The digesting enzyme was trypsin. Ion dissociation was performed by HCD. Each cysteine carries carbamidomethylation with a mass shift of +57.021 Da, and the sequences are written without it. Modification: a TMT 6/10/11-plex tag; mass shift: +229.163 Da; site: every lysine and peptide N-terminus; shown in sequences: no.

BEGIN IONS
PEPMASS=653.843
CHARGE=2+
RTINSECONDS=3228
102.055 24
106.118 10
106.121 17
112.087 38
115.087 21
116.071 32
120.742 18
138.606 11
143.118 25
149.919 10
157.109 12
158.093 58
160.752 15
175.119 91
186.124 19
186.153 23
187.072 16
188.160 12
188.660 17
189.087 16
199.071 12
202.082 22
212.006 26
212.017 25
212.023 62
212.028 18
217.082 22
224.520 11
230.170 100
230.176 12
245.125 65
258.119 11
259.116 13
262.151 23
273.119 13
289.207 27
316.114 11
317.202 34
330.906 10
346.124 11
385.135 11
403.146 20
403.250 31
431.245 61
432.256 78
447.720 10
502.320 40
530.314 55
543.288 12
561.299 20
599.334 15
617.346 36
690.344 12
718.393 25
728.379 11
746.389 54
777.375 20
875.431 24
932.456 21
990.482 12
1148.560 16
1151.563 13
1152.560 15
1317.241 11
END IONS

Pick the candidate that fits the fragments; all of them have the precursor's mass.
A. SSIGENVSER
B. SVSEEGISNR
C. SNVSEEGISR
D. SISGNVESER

C, sequence SNVSEEGISR. Matched ions (b and y): 3 for A, 3 for B, 14 for C and 3 for D.

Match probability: 0.99
Annotated peaks: 230.170 whole tag | 175.119 y_1 | 432.256 y_4 | 245.125 y_2-NH3 | 431.245 b_2 | 158.093 y_1-NH3 | 530.314 b_3 | 746.389 b_5 | 502.320 a_3 | 112.087 imm. R-NH3 | 617.346 b_4 | 317.202 b_1 | 403.250 a_2 | 289.207 a_1 | 718.393 a_5 | 875.431 b_6 | 102.055 imm. E | 262.151 y_2 | 217.082 internal SE | 932.456 b_7 | 403.146 internal SEEG | 777.375 y_7 | 561.299 y_5 | 189.087 internal SE-CO | 187.072 internal EG | 599.334 b_4-H2O | 690.344 y_6 | 543.288 y_5-H2O | 990.482 y_9 | 199.071 internal SE-H2O | 157.109 y_1-H2O | 346.124 internal SEE | 728.379 b_5-H2O | 316.114 internal EEG